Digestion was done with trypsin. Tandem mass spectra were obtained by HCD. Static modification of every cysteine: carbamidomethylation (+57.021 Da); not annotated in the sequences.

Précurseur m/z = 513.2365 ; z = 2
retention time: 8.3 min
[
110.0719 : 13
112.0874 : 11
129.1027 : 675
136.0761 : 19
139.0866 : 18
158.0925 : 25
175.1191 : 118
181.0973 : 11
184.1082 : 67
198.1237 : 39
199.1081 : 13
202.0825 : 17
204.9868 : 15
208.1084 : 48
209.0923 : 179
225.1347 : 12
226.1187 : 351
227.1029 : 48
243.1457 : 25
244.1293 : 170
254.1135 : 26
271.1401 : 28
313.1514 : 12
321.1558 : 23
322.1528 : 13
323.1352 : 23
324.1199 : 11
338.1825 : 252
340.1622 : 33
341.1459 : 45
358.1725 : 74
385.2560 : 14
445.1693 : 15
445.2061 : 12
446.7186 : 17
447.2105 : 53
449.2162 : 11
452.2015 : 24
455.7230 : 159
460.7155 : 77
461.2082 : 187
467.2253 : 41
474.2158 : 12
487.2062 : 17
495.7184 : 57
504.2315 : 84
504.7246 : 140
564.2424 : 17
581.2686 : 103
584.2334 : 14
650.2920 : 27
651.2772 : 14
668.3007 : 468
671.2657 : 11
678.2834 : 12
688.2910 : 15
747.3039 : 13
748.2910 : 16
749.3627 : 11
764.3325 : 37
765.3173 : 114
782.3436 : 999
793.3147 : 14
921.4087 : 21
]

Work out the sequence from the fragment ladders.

For precursor m/z 513.2365 and charge 2+: neutral mass 1024.458 Da.

Start at 19.018 (water plus a proton) and follow the y series from the C-terminus:
y1 175.1191: +156.1013 = R
y2 338.1825: +163.0634 = Y
y3 467.2253: +129.0428 = E
y4 581.2686: +114.0433 = N
y5 668.3007: +87.0321 = S
y6 782.3436: +114.0429 = N
Between the last y ion and the whole peptide (MH+): 243.12 = a mass that would fit D + K, or R + S

b series (read from the N-terminus; start 1.007, a proton):
b2 244.1293: +243.1220 = a mass that would fit D + K, or R + S
b3 358.1725: +114.0432 = N
b4 445.2061: +87.0336 = S
b6 688.2910: +243.0849 = a mass that would fit D + Q, or E + N, or G + W
Interval from the last b ion to the full peptide (MH+ less H2O): 319.16 = a mass that would fit R + Y

That gives <gap 243.1220>NSNEYR; these steps do not settle the rest.

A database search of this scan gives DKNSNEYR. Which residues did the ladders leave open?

The gap of 243.1220 is DK, calculated 243.122.
Its calculated mass is 1024.457 Da, and the precursor gives 1024.458.

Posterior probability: 0.99
Annotated peaks:
- 112.0874: Imm-R-NH3
- 136.0761: Imm-Y
- 158.0925: y1-NH3
- 175.1191: y1
- 202.0825: int. NS
- 226.1187: b2-H2O
- 227.1029: b2-NH3
- 243.1457: int. KN
- 244.1293: b2
- 321.1558: y2-NH3
- 338.1825: y2
- 340.1622: b3-H2O
- 341.1459: b3-NH3
- 358.1725: b3
- 445.1693: int. NSNE
- 445.2061: b4
- 446.7186: y7-H2O^2
- 447.2105: y7-NH3^2
- 449.2162: y3-H2O
- 455.7230: y7^2
- 467.2253: y3
- 504.2315: precursor-H2O^2
- 504.7246: precursor-NH3^2
- 564.2424: y4-NH3
- 581.2686: y4
- 650.2920: y5-H2O
- 651.2772: y5-NH3
- 668.3007: y5
- 671.2657: b6-NH3
- 688.2910: b6
- 764.3325: y6-H2O
- 765.3173: y6-NH3
- 782.3436: y6